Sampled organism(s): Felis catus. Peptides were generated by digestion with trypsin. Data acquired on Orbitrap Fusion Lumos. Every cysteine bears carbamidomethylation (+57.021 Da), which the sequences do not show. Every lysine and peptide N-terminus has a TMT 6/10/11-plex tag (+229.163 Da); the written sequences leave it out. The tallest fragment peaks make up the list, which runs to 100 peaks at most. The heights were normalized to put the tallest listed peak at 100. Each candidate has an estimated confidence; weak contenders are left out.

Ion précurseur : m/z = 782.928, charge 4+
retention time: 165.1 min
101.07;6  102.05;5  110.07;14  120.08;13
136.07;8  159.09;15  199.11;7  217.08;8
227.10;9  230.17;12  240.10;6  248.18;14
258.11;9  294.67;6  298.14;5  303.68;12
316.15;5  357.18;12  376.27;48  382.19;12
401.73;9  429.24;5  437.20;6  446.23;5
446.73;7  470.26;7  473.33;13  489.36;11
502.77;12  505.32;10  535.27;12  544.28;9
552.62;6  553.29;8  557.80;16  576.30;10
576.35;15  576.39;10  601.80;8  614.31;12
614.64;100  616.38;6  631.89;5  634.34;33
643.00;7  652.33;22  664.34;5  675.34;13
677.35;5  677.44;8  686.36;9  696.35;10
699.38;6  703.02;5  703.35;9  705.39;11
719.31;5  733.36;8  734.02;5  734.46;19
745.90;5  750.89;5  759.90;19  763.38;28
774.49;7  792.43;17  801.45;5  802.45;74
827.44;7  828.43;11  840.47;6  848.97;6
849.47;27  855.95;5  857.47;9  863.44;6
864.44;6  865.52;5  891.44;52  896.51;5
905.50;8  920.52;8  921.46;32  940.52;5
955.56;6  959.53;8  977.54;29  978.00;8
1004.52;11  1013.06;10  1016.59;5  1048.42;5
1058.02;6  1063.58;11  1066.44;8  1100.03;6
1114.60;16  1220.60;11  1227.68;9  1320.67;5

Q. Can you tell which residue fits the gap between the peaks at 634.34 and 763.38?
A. The gap amounts to 129.04; the matching residue is glutamate (E) at residue mass 129.04.

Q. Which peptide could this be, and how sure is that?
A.
- AM(+15.99)SVEQLTDVLINEILHGADGTSIK: 99%

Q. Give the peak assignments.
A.
y1	376.27
y2	489.36
y3	576.39
y4	677.44
y5	734.46
y7	920.52
y8	977.54
y9	1114.60
y9 2+	557.80
y10	1227.68
y13 2+	792.43
y14 2+	848.97
b3	535.27
b4	634.34
b5	763.38
b6	891.44
b7	1004.52
b9	1220.60
b23 2+	1320.67
y8-H2O	959.53
y15-H2O 2+	896.51
b5-CH4SO	699.38
b6-CH4SO	827.44
a6	863.44
int SVE-H2O	298.14
int SVE	316.15
int VEQ	357.18
int LTDV	429.24
int VEQL	470.26
immonium Q	101.07
immonium E	102.05
immonium H	110.07
cleaved tag	230.17
a6 13C	864.44

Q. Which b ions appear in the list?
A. b3, b4, b5, b6, b7, b9 and b23.

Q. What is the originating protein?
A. N-acetyltaurine hydrolase (PTER, A0ABI7YS32), residues 154 to 178.

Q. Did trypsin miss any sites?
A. None.